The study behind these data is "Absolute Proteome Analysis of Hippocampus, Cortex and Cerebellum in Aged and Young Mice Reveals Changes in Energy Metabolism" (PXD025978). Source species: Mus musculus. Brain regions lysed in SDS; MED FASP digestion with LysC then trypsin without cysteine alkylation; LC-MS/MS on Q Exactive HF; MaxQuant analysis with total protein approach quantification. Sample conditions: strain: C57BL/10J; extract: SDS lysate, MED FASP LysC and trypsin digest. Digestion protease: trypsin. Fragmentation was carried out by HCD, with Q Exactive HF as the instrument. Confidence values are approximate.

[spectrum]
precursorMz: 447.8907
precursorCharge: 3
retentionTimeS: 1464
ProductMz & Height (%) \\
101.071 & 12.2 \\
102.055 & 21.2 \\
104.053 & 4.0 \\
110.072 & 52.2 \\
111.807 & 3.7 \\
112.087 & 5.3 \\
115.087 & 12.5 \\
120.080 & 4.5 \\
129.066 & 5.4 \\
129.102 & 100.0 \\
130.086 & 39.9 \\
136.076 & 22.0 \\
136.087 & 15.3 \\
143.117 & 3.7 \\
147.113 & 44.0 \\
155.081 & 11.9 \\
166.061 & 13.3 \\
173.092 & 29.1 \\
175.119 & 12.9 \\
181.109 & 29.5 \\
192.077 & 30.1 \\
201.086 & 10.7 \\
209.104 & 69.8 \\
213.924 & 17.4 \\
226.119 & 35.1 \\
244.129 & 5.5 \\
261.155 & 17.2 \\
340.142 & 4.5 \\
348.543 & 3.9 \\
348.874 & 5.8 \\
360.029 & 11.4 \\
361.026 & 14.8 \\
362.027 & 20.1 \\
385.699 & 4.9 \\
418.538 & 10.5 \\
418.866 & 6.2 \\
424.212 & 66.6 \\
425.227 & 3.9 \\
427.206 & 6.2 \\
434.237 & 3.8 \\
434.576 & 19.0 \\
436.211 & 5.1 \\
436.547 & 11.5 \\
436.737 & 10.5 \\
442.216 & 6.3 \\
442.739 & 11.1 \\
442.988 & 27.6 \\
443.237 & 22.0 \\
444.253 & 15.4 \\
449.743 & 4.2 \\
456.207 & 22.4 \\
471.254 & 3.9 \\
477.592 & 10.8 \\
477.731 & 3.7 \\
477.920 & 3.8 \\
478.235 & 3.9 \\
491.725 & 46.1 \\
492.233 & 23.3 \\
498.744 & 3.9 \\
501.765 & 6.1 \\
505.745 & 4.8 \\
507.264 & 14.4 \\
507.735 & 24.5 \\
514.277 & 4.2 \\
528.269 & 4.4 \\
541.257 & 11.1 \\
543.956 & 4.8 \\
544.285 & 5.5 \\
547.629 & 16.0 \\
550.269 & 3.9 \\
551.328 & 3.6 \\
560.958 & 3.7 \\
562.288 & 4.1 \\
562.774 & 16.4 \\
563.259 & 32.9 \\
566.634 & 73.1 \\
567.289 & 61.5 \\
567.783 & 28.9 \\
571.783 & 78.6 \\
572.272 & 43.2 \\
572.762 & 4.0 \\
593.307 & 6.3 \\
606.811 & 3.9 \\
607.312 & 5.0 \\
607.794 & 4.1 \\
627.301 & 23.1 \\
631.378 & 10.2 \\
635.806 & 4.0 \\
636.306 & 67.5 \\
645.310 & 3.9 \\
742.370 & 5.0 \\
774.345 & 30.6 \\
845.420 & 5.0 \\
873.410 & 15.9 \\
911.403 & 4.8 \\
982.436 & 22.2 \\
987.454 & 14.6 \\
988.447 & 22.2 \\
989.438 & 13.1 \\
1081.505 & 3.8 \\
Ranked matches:
- AHMDRLEEVNK	99%
Monoisotopic mass: 1340.6507 Da | Intensity explained: 38% | Observed mass: 1340.650 Da | Order not shown by the fragments: R5-E7
Matched peaks: imm E = 102.055; imm M = 104.053; imm H = 110.072; imm R-NH3 = 112.087; y1-H2O = 129.102; y1-NH3 = 130.086; y1 = 147.113; a2 = 181.109; b2 = 209.104; y2-NH3 = 244.129; y2 = 261.155; b3 = 340.142; y10^3+ = 424.212; b7^2+ = 427.206; prec-NH3^3+ = 442.216; y7^2+ = 444.253; y4-H2O = 471.254; b8^2+ = 491.725; y8^2+ = 501.765; b9^2+ = 541.257; y9^2+ = 567.289; y10-NH3^2+ = 627.301; y10^2+ = 635.806; b8 = 982.436; b9 = 1081.505